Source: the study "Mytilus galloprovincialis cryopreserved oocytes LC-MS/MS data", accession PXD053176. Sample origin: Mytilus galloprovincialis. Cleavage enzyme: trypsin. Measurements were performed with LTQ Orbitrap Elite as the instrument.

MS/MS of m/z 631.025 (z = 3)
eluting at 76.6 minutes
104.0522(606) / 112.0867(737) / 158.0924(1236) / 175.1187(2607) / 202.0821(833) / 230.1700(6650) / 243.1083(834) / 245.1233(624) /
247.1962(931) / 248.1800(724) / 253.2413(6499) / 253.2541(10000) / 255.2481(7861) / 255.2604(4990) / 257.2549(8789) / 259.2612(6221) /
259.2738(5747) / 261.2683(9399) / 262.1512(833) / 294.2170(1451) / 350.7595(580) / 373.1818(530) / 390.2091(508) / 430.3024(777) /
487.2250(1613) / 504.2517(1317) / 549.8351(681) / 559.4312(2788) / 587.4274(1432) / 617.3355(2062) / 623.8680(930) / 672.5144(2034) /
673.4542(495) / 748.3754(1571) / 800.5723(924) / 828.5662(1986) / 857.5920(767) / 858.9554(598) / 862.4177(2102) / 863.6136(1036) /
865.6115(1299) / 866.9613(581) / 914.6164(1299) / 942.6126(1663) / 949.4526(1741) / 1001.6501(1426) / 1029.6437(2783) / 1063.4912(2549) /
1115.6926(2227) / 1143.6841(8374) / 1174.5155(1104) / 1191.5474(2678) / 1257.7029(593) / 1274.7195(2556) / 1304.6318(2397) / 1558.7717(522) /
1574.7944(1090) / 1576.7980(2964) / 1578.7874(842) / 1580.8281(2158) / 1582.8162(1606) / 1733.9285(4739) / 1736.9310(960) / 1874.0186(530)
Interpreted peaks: 175.1187 is y1 +R, 262.1512 is y2 +S, 390.2091 is y3 +Q, 504.2517 is y4 +N, 617.3355 is y5 +L, 748.3754 is y6 +M, 862.4177 is y7 +N, 949.4526 is y8 +S, 1063.4912 is y9 +N, 1191.5474 is y10 +Q, 1304.6318 is y11 +I, 587.4274 is b1 +(tmt)-K(tmt), 294.2170 is b1(2+), 350.7595 is b2(2+) +I, 828.5662 is b3 +Q, 942.6126 is b4 +N, 1029.6437 is b5 +S, 1143.6841 is b6 +N, 1274.7195 is b7 +M, 158.0924 is y1-17, 245.1233 is y2-17, 373.1818 is y3-17, 487.2250 is y4-17, 1174.5155 is y10-17, 1257.7029 is b7-17, 559.4312 is a1, 672.5144 is a2, 800.5723 is a3, 914.6164 is a4, 1001.6501 is a5, 1115.6926 is a6, 104.0522 is imm M, 112.0867 is imm R-17, 230.1700 is intact tag
Best match: (tmt)-K(tmt)IQNSNMLNQSR - 90%
Modified residues: a TMT 6/10/11-plex tag on the N-terminus and a TMT 6/10/11-plex tag on K1
Monoisotopic mass: 1890.0511 Da
Matched intensity: 43%
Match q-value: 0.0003
Order not fixed by the main ion series: none